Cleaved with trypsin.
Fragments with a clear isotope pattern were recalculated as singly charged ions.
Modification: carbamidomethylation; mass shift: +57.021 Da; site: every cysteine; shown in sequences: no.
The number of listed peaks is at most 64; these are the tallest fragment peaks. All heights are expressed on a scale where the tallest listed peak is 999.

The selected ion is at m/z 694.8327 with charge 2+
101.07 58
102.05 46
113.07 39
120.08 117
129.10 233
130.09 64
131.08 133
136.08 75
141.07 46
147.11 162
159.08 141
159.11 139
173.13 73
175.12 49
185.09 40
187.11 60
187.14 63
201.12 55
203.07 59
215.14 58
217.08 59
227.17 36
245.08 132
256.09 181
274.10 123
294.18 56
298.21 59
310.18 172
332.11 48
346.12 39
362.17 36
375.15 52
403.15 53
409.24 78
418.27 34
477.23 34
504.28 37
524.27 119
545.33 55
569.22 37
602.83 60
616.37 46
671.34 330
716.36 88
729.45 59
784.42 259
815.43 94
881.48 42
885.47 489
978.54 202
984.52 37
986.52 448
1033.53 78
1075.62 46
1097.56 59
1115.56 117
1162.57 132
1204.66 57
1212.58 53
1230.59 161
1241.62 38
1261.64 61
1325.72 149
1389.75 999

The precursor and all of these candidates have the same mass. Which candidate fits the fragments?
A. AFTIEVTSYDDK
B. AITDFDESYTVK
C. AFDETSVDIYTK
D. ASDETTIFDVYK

Answer: D
Count the b and y ions that match: 1 for A, 1 for B, 1 for C and 13 for D.

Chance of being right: 99%
Peak identities: 102.05 Imm-E, 120.08 Imm-F, 129.10 y1-H2O+, 130.09 y1-NH3+, 131.08 a2+, 136.08 Imm-Y, 141.07 b2-H2O+, 147.11 y1+, 159.08 b2+, 187.14 internal TI-CO, 203.07 internal SD, 215.14 internal TI, 217.08 internal DE-CO, 245.08 internal DE, 256.09 b3-H2O+, 274.10 b3+, 310.18 y2+, 332.11 internal SDE, 346.12 internal DET, 362.17 internal FDV, 375.15 a4+, 403.15 b4+, 409.24 y3+, 477.23 internal TIFD, 524.27 y4+, 671.34 y5+, 784.42 y6+, 885.47 y7+, 986.52 y8+, 1097.56 y9-H2O+, 1115.56 y9+, 1212.58 y10-H2O+, 1230.59 y10+